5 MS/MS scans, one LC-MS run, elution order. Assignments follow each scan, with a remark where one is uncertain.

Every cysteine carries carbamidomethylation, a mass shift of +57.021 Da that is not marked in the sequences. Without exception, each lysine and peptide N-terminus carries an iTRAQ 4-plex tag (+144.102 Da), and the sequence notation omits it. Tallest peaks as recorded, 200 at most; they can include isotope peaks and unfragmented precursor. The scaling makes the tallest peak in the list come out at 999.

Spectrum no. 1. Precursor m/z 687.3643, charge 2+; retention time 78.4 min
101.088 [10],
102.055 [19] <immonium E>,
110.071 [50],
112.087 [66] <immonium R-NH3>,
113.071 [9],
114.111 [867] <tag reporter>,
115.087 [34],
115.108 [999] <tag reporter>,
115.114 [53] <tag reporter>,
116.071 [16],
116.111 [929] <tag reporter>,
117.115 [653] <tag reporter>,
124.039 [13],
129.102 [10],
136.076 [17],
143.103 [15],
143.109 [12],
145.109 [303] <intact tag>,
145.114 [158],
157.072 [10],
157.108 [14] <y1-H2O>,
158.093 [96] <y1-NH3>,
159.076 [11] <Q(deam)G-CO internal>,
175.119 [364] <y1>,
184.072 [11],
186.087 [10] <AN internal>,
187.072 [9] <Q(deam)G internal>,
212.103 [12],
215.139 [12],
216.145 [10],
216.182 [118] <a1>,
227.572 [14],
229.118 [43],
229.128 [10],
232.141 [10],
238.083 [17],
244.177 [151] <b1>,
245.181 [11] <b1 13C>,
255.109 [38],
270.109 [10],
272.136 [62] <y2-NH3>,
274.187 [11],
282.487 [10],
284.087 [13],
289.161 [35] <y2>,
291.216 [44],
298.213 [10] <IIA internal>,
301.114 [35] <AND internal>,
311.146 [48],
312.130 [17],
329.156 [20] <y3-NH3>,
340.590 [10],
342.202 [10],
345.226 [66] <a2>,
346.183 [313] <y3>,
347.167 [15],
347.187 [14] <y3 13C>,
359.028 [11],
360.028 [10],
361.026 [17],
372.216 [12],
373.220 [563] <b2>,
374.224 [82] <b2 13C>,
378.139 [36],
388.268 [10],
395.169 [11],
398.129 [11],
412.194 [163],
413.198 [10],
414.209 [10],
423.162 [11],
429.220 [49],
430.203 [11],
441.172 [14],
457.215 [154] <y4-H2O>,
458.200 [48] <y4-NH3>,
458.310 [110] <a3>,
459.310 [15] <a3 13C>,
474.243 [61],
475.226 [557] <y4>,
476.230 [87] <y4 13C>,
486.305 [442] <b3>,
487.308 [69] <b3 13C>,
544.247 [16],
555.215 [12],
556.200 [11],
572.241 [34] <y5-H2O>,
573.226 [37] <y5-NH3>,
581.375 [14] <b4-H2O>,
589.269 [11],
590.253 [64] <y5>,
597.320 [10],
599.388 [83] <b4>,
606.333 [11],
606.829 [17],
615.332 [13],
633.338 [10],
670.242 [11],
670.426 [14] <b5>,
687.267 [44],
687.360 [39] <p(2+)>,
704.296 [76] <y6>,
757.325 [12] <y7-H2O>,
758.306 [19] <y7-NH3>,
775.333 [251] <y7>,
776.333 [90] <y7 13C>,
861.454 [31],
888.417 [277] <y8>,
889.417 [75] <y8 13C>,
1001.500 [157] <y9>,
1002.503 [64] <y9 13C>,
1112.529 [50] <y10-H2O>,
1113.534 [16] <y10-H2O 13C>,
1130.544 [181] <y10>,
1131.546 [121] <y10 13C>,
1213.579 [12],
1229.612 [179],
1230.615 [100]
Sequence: VEIIANDQ(deam)GNR
Estimated confidence: fairly confident, 95%
Lower-ranked matches: none
Formula: C54[13C]3H96N17[15N]O21
Bond coverage: 10 of 10

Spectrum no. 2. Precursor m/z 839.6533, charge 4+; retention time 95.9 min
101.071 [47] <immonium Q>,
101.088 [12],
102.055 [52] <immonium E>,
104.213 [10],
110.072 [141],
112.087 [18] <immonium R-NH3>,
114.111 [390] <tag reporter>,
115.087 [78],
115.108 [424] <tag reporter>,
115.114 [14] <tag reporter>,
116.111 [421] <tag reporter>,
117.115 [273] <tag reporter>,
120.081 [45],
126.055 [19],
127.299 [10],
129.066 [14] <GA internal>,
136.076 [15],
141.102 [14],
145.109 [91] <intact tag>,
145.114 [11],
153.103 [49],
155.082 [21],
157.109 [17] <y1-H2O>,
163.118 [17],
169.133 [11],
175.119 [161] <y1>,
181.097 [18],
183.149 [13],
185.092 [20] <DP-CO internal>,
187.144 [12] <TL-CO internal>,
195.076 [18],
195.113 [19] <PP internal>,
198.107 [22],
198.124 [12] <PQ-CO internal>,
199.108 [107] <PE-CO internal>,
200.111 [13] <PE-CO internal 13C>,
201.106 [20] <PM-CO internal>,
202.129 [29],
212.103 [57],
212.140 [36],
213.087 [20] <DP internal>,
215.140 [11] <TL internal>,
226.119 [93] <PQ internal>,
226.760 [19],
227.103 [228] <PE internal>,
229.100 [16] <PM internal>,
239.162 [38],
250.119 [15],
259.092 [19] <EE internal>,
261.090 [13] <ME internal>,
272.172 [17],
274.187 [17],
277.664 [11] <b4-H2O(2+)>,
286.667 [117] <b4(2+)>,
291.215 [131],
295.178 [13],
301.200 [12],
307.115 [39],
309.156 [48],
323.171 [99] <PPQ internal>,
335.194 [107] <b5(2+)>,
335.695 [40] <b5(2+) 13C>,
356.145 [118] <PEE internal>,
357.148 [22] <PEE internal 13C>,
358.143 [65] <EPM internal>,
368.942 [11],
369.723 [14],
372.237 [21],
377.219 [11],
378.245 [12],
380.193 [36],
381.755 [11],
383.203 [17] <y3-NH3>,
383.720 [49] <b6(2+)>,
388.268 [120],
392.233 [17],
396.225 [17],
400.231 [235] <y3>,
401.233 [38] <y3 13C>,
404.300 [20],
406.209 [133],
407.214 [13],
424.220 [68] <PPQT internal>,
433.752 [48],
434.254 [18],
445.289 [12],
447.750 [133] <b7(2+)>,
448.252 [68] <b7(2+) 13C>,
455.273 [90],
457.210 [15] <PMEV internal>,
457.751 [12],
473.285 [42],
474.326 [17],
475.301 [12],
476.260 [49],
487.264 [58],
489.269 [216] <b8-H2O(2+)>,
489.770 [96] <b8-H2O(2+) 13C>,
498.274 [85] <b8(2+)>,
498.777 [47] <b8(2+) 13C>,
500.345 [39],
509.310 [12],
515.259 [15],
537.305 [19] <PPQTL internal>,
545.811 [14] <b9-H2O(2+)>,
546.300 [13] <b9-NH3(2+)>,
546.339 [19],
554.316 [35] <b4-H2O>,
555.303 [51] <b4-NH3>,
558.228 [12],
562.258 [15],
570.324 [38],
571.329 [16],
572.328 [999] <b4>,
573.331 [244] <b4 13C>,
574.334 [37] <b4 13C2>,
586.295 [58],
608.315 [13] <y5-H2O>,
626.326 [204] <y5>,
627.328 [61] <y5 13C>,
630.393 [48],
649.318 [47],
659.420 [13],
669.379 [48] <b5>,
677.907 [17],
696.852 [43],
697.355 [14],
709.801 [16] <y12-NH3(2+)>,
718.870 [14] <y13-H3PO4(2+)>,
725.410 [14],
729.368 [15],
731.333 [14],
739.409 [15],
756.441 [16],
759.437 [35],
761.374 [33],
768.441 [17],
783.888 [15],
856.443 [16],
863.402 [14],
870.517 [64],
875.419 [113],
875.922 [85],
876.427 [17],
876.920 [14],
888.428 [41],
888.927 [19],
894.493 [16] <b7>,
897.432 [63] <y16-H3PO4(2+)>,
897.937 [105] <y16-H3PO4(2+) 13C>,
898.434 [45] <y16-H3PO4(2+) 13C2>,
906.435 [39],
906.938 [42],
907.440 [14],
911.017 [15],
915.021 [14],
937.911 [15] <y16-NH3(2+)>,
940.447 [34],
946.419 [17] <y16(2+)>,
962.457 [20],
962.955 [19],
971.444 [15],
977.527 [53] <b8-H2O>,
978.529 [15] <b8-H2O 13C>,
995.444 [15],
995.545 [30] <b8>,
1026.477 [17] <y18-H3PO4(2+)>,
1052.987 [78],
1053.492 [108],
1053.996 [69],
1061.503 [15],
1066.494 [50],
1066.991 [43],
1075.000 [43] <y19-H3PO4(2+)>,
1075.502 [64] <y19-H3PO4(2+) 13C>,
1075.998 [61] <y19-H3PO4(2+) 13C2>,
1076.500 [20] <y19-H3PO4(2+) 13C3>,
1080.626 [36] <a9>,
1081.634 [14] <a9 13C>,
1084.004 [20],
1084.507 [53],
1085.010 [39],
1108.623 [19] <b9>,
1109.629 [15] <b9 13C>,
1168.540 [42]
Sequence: RVGDPPQTLPEEPMEVQGAERTS(ph)PEPQR selected as M+1
Estimated confidence: leaning, 80%
Lower-ranked matches: RVGDPPQTLPEEPMEVQGAERT(ph)SPEPQR selected as M+1 (doubtful, 10%)
Same sequence; the site is what is uncertain.
Organism: Mus musculus

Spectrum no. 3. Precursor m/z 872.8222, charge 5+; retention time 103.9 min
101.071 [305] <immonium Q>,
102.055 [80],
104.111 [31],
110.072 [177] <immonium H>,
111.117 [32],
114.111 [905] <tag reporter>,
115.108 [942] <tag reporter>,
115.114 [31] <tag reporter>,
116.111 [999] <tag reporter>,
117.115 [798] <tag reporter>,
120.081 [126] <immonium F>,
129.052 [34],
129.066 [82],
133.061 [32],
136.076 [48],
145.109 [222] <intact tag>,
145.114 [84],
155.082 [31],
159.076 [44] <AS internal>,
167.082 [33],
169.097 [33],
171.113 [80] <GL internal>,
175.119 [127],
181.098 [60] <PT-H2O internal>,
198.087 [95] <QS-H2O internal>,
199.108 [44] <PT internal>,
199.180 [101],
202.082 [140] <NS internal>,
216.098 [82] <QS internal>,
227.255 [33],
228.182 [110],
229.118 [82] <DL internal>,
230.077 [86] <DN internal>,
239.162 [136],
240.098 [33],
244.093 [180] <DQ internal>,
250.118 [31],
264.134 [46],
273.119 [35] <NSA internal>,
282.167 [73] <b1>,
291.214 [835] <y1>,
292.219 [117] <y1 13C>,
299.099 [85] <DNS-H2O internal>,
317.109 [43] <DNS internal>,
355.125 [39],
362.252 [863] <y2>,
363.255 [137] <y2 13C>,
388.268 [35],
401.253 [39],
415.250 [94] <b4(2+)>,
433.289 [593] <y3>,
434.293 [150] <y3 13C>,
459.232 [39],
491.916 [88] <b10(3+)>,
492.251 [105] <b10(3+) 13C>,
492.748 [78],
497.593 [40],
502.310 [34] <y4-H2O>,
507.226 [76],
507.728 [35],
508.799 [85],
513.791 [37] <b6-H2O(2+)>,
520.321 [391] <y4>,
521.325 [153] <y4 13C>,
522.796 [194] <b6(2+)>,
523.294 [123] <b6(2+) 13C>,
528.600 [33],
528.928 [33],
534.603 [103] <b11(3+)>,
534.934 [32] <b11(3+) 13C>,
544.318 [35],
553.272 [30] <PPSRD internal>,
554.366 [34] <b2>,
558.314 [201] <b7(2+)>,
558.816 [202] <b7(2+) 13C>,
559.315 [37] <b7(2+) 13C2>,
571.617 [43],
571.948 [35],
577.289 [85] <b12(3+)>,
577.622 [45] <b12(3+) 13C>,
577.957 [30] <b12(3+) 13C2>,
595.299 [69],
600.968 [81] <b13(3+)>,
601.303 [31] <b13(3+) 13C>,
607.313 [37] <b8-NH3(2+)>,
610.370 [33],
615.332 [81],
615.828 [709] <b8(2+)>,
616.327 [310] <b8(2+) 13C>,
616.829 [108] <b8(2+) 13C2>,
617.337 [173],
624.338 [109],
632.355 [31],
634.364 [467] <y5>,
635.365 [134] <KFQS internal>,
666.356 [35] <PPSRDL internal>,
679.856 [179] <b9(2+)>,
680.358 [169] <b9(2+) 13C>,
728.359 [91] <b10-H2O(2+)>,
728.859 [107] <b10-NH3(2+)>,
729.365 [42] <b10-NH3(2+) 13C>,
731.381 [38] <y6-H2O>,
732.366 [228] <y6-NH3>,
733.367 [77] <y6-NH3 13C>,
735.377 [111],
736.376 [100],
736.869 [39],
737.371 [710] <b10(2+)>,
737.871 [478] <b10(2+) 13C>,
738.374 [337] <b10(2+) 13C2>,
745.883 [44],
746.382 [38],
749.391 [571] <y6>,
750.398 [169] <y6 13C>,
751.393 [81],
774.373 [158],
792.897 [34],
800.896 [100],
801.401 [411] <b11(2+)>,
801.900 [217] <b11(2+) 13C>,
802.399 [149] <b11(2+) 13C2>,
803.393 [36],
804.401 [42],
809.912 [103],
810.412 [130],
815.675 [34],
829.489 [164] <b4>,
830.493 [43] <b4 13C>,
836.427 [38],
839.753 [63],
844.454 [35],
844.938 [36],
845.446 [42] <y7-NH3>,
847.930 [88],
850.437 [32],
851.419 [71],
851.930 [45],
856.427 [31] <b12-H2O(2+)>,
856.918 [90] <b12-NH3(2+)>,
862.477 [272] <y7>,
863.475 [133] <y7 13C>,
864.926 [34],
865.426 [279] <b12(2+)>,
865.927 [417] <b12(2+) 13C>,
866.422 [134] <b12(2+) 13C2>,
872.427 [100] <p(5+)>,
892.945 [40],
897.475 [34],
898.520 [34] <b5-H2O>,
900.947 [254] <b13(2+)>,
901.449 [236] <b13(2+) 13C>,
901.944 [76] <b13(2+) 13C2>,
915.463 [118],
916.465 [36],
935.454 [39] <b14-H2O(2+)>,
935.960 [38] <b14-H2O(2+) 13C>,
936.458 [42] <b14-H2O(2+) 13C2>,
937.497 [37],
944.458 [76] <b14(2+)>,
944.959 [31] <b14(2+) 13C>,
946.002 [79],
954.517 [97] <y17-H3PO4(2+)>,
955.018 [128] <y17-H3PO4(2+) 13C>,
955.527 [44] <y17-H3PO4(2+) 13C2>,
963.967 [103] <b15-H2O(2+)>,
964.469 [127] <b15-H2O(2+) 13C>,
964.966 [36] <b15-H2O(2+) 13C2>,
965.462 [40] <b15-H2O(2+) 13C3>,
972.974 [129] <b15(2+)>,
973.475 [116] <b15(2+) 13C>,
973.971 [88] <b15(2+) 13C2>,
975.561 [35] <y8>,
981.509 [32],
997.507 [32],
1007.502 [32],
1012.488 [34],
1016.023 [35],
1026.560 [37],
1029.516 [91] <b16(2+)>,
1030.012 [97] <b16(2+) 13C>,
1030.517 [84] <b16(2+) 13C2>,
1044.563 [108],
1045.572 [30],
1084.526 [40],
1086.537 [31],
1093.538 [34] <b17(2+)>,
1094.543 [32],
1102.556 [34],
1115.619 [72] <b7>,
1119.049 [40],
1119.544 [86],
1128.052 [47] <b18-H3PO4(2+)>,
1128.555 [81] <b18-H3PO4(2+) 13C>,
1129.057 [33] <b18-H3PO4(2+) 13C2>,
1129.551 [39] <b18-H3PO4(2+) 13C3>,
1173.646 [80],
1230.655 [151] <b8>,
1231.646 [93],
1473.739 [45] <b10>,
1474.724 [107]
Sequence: HKFQSQADQDQQASGLQS(ph)PPSRDLS(ph)PTLLDNSAAK selected as M+2
Estimated confidence: leaning, 70%
Lower-ranked matches: HKFQSQADQDQQASGLQS(ph)PPS(ph)RDLSPTLLDNSAAK selected as M+2 (doubtful, 20%)
Same sequence; the site is what is uncertain.
Organism: Mus musculus

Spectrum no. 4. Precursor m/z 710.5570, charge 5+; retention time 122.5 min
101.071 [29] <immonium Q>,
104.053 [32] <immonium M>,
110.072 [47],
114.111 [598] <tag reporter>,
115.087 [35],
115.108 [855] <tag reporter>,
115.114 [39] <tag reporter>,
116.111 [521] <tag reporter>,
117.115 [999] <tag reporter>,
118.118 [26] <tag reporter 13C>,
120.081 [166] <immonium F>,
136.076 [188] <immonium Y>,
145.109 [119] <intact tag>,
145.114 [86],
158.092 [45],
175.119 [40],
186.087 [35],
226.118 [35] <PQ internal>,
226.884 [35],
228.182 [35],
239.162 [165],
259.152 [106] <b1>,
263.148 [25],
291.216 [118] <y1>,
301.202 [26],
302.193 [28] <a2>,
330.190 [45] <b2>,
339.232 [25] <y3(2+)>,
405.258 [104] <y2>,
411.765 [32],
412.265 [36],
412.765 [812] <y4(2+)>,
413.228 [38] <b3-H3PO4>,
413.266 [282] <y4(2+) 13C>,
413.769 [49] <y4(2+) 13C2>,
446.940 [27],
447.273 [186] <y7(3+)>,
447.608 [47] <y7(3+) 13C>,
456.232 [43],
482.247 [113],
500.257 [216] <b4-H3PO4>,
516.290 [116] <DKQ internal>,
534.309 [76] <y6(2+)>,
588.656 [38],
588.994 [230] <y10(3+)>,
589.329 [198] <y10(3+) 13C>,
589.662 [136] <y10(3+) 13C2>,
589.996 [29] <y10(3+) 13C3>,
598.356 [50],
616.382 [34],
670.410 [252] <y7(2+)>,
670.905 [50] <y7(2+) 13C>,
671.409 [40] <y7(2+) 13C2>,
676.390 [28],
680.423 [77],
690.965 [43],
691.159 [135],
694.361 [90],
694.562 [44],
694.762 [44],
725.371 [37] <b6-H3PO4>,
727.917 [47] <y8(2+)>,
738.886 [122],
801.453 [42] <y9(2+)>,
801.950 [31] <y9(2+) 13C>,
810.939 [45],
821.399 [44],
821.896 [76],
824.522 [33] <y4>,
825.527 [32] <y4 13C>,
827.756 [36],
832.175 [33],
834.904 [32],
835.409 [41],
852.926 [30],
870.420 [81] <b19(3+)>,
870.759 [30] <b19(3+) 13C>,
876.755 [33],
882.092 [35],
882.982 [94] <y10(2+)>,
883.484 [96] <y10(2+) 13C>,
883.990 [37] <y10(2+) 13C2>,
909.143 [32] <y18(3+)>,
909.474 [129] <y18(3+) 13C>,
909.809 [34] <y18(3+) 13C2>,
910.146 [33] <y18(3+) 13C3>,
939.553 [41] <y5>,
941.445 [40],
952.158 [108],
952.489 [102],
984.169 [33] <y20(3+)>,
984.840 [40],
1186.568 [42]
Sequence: NAT(ph)SPQVQRPSFMDYFDKQDFKNK selected as M+1
Estimated confidence: tentative, 50%
Lower-ranked matches: NATS(ph)PQVQRPSFMDYFDKQDFKNK selected as M+1 (tentative, 50%)
Same sequence; the site is what is uncertain.
Organism: Mus musculus

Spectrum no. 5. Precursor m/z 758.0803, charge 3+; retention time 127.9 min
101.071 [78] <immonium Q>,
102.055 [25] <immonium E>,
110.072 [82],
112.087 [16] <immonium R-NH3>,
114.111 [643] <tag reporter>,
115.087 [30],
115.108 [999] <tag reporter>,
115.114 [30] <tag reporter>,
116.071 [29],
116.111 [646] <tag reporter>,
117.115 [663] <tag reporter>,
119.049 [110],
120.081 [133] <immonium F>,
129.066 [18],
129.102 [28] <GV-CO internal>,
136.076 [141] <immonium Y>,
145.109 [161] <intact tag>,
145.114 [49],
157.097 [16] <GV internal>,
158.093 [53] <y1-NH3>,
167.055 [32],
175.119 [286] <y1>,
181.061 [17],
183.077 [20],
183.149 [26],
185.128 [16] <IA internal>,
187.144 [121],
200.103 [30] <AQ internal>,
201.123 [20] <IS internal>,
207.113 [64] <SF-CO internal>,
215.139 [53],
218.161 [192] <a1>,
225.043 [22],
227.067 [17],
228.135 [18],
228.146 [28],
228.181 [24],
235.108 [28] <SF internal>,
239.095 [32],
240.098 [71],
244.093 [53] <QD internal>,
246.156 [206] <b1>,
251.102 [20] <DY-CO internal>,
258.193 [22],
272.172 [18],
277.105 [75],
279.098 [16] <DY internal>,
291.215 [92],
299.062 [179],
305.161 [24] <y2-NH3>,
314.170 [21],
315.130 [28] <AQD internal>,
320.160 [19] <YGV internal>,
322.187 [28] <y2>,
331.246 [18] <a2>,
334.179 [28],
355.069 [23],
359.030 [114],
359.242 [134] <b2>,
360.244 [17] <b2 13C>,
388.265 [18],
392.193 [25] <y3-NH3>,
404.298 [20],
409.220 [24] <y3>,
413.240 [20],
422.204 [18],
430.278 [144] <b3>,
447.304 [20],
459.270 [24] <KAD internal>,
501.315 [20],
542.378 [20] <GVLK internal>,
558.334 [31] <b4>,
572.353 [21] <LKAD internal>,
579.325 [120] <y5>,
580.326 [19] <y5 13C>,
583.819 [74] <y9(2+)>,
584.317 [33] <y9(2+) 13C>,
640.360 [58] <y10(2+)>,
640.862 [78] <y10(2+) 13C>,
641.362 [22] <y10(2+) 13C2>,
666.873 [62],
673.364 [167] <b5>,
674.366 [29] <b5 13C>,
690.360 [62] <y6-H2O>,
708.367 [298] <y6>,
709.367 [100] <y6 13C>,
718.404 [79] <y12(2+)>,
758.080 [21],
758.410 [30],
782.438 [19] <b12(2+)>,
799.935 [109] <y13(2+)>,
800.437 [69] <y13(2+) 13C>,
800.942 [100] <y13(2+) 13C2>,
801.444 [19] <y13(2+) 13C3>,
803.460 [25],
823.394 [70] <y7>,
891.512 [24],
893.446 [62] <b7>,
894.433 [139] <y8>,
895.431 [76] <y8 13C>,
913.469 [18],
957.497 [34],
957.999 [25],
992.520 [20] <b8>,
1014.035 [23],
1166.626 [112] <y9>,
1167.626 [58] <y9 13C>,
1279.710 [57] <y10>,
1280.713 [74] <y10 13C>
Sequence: TIAQDYGVLKADEGISFR selected as M+1
Estimated confidence: confident, 99%
Lower-ranked matches: none
Formula: C96[13C]6H163N25[15N]2O31
Bond coverage: 16 of 17
Organism: Mus musculus

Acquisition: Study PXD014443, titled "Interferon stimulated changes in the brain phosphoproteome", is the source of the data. Sample source (organism): Mus musculus. Sample details: material: primary astrocytes; extract: singly phosphorylated peptides; fraction: 2. Cleaved with trypsin. MS instrument: Q Exactive.